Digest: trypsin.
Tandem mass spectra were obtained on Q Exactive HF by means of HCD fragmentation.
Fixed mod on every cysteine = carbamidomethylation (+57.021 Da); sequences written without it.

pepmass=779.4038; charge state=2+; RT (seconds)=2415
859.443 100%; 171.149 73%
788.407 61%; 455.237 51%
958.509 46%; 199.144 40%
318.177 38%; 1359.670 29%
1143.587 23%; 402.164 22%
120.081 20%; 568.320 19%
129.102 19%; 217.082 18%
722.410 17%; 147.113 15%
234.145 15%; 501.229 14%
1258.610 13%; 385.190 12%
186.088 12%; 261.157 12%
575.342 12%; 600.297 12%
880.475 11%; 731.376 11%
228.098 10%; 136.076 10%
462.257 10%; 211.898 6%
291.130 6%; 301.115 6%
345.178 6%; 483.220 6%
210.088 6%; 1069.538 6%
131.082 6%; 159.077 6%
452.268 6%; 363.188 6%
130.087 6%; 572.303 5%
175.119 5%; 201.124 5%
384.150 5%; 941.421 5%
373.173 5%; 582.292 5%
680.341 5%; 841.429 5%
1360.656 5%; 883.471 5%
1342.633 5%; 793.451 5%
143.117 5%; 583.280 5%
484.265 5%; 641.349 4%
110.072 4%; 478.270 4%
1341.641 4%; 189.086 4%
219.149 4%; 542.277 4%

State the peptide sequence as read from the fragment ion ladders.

The neutral mass of the precursor (m/z 779.4038, 2+) is 1556.793 Da.

Series: y; read from: C-terminus; start: water plus a proton (19.018):
y1 147.113: +128.095 = K
y(n) 261.157: +114.044 = possibly N, or G + G
y(n) 318.177: +57.020 = G
y(n) 455.237: +137.060 = H
y(n) 568.320: +113.083 = L/I
y(n) 731.376: +163.056 = Y
y(n) 788.407: +57.031 = G
y(n) 859.443: +71.036 = A
y(n) 958.509: +99.066 = V
y(n) 1143.587: +185.078 = a gap that could be A + N, or G + Q
y(n) 1258.610: +115.023 = possibly D
y(n) 1359.670: +101.060 = T
Subtracting the last y ion from MH+: 198.13 = possibly V + V

Here is the b series, read from the N-terminus and starting from a proton (1.007):
b2 199.144: +198.137 = possibly V + V
b(n) 600.297: +401.153 = a gap, not read here

What the steps support is <gap 198.137>T<gap 115.023><gap 185.078>VAGYLHG<gap 114.044>K; they leave the rest open. Read L as L or I.

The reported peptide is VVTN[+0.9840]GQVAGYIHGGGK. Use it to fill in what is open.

198.137: VV, 198.137 by calculation
115.023: N[+0.9840], 115.027 by calculation
185.078: GQ, 185.080 by calculation
114.044: GG, 114.043 by calculation
The peptide's calculated mass is 1556.795 Da.

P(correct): 99%
Interpreted peaks: H immonium 110.072; y1-H2O 129.102; y1-NH3 130.087; Y immonium 136.076; y1 147.113; a2 171.149; internal GQ 186.088; internal TN[+0.9840]-CO 189.086; b2 199.144; internal VT 201.124; internal TN[+0.9840] 217.082; y3 261.157; internal N[+0.9840]GQ 301.115; y4 318.177; internal VTN[+0.9840]G 373.173; internal TN[+0.9840]GQ 402.164; y5 455.237; y6 568.320; y12²⁺ 572.303; b6-H2O 582.292; b6-NH3 583.280; b6 600.297; y14²⁺ 680.341; y7 731.376; y8 788.407; y9 859.443; y10 958.509; y11-NH3 1069.538; y12 1143.587; y13 1258.610; y14-H2O 1341.641; y14-NH3 1342.633; y14 1359.670